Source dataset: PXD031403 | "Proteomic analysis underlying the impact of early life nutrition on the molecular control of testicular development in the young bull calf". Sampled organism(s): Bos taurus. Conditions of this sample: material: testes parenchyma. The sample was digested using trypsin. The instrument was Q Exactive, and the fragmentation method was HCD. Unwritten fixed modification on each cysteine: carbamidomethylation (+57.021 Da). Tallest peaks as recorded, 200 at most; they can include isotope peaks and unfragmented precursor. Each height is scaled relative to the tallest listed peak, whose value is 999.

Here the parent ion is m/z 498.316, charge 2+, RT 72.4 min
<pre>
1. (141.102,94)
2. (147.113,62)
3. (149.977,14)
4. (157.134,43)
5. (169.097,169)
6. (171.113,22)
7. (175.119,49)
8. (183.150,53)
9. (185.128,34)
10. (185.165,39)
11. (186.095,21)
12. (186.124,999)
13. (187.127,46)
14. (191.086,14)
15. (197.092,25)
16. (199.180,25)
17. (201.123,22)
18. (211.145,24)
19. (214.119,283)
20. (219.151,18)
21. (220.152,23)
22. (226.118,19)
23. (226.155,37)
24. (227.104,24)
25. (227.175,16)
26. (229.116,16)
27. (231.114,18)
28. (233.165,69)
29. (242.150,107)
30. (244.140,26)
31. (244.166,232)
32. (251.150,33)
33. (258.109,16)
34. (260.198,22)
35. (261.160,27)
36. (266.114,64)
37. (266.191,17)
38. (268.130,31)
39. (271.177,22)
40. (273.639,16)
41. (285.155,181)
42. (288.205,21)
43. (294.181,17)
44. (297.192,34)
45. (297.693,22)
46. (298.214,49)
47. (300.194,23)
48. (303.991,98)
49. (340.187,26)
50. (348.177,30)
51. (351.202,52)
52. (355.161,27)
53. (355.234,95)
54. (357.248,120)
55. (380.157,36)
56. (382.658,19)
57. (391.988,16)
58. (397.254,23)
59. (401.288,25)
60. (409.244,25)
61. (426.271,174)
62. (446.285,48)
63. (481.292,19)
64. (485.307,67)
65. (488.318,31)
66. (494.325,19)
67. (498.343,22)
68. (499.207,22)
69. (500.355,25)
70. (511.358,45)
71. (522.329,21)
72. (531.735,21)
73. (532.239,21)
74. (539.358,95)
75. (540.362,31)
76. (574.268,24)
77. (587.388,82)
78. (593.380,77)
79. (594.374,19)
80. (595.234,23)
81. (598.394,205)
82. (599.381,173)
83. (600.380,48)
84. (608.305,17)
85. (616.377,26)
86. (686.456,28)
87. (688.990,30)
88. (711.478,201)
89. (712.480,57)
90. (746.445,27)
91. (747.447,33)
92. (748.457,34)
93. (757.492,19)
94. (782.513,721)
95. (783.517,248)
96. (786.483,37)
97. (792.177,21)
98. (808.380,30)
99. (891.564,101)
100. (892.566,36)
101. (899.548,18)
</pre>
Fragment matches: 147.113 [y1 +K], 244.166 [y2 +P], 357.248 [y3 +L], 485.307 [y4 +Q], 598.394 [y5 +L], 711.478 [y6 +I], 782.513 [y7 +A], 214.119 [b2 +NV], 285.155 [b3 +A], 226.155 [y2-H2O], 197.092 [b2-NH3], 268.130 [b3-NH3], 186.124 [a2], 157.134 [internal AI-CO], 171.113 [internal VA], 183.150 [internal LP-CO], 185.128 [internal AI], 199.180 [internal IL-CO], 211.145 [internal LP], 227.175 [internal IL], 242.150 [internal LQ], 298.214 [internal AIL], 355.234 [internal ILQ], 426.271 [internal AILQ], 187.127 [a2 isotope], 712.480 [y6 isotope], 783.517 [y7 isotope]
Proposed sequence: NVAILQLPK (prob. 0.99)
Monoisotopic mass: 994.6175 Da
Cleavages seen: 7 of 8
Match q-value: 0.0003
Measured neutral mass: 994.617 Da